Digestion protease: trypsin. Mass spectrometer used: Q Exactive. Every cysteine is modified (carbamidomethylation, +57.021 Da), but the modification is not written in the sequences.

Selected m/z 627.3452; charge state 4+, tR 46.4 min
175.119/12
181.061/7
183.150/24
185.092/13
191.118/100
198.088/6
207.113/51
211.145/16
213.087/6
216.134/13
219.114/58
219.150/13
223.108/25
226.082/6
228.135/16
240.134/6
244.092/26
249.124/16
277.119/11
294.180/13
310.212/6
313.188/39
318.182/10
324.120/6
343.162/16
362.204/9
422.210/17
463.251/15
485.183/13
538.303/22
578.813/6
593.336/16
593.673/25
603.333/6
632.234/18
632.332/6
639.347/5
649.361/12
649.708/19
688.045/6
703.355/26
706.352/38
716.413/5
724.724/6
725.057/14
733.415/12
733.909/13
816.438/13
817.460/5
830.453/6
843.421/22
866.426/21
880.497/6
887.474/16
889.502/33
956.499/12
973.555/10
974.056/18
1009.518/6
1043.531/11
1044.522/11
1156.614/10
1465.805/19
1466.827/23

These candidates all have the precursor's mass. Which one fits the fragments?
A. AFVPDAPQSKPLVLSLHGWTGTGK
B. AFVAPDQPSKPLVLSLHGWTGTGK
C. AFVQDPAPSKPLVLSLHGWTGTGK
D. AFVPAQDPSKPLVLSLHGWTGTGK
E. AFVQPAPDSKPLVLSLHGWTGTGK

Candidate C, AFVQDPAPSKPLVLSLHGWTGTGK.

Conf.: 99%
Peak labels:
y4: 362.20
y5: 463.25
y7: 706.35
y8: 843.42
y8++: 422.21
y9: 956.50
y10: 1043.53
y11: 1156.61
y11++: 578.81
y14: 1465.81
y14++: 733.42
y17++: 889.50
y17+++: 593.34
y19++: 973.56
y19+++: 649.36
b2: 219.11
b3: 318.18
y17-H2O++: 880.50
a2: 191.12
int(PLV): 310.21
int(PSK): 313.19
int(VQD): 343.16
y17+++ 13C: 593.67
y19++ 13C: 974.06